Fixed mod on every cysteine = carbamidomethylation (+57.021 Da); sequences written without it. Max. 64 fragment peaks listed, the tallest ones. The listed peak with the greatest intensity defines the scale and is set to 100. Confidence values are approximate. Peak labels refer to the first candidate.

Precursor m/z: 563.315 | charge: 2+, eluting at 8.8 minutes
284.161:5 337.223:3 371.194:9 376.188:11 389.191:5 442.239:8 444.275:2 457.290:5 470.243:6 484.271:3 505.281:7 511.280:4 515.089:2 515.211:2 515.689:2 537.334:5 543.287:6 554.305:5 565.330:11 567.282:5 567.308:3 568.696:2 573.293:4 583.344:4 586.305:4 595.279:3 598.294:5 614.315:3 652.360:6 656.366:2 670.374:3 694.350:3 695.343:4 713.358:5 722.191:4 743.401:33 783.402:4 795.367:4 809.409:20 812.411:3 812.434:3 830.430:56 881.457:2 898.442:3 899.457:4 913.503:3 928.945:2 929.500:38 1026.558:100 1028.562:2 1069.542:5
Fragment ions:
| m/z | ion |
|---|---|
| 442.239 | y4 |
| 543.287 | y5 |
| 656.366 | y6 |
| 743.401 | y7 |
| 830.430 | y8 |
| 929.500 | y9 |
| 1026.558 | y10 |
| 583.344 | b6 |
| 812.434 | y8-H2O |
| 565.330 | b6-H2O |
| 554.305 | precursor-H2O^2 |
| 284.161 | PVS internal |
| 371.194 | PVSS internal |
| 484.271 | PVSSI internal |
Suggested sequence: VPVSSITSHAK (confidence 99%)
PTMs: none
Chemical formula: C49H84N14O16
Monoisotopic mass: 1124.6190 Da
Intensity explained: 64%
Backbone bonds with an ion: 7 of 10
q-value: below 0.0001
Protein match: Signal transduction protein MDG1 (MDG1, P53885)
Protein positions: 284-294
Species: Saccharomyces cerevisiae
Measured neutral mass: 1124.615 Da
Stretches of unproven order: S8-K11

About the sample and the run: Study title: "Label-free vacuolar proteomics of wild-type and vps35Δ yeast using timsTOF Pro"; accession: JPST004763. The sample material stems from Saccharomyces cerevisiae. Sample details: strain: BY4741; material: isolated vacuoles; genotype: vps35 deletion; time: stationary phase. The protein sample was treated with trypsin for digestion. Measurements were performed with timsTOF Pro as the instrument.